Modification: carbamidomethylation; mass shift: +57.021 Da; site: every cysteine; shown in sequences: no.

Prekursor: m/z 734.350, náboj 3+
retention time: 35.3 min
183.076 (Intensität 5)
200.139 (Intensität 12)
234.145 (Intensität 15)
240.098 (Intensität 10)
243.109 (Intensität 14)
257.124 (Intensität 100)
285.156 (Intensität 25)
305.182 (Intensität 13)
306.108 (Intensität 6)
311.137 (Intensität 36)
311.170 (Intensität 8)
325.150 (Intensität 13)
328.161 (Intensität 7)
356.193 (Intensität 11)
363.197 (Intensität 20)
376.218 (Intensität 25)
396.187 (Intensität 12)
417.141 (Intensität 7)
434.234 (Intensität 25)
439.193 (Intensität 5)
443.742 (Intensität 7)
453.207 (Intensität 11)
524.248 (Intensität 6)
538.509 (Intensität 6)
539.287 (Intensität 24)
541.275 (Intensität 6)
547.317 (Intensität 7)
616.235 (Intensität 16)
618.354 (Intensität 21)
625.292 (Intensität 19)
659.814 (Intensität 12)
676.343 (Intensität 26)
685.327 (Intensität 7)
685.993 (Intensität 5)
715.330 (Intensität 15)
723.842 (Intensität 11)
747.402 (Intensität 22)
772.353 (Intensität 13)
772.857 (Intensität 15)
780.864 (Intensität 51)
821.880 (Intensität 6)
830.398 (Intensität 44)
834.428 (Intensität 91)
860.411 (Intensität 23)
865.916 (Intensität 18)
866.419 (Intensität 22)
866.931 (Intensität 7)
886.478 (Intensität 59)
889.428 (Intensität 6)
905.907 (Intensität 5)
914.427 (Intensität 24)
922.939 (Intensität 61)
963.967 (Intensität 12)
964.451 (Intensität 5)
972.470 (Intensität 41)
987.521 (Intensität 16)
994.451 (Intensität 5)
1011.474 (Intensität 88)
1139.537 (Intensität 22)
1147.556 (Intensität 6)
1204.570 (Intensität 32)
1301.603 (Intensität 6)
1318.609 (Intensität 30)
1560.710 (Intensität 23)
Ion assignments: y2 +SK (234.15) | y3 +A (305.18) | y4 +A (376.22) | y5 +Y (539.29) | y6 +H (676.34) | y8 +PL (886.48) | y8++ (443.74) | y9 +T (987.52) | y10 +C (1147.56) | y11 +G (1204.57) | y12 +N (1318.61) | y12++ (659.81) | y13++ +Q (723.84) | y14 +N (1560.71) | y14++ (780.86) | y15++ +V (830.40) | y16++ +A (865.92) | y17++ +N (922.94) | y18++ +V (972.47) | b3 +GAQ (257.12) | b4 +V (356.19) | b6 +NA (541.28) | y12-NH3 (1301.60) | y13-NH3++ (715.33) | y14-NH3++ (772.35) | y15-NH3++ (821.88) | y17-NH3++ (914.43) | y18-NH3++ (963.97) | b3-NH3 (240.10) | b5-NH3 (453.21) | b6-NH3 (524.25) | int(NQ) (243.11) | int(VNA) (285.16) | y14-NH3++ M+1 (772.86) | y16++ M+1 (866.42)
Peptide matches:
* GAQVNAVNQNGCTPLHYAASK picked at isotope +1 (90%)
Mods: only the fixed ones | Chemical formula: C92H146N30O31S | Calculated monoisotopic mass: 2199.0491 Da | Protein: 26S proteasome non-ATPase regulatory subunit 10 (PSMD10, O75832) | Position in protein: 96-116 | Species: Homo sapiens | Residues the ladder does not order: G1-Q3, P14-L15, S20-K21

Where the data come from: The biological material was derived from Homo sapiens. Experimental condition: material: exosomes (extracellular vesicles) from AML blasts; clinical group: acute myeloid leukemia; method: LC-MS/MS, Q Exactive. Protein cleavage by trypsin. Note that fragmentation was by HCD.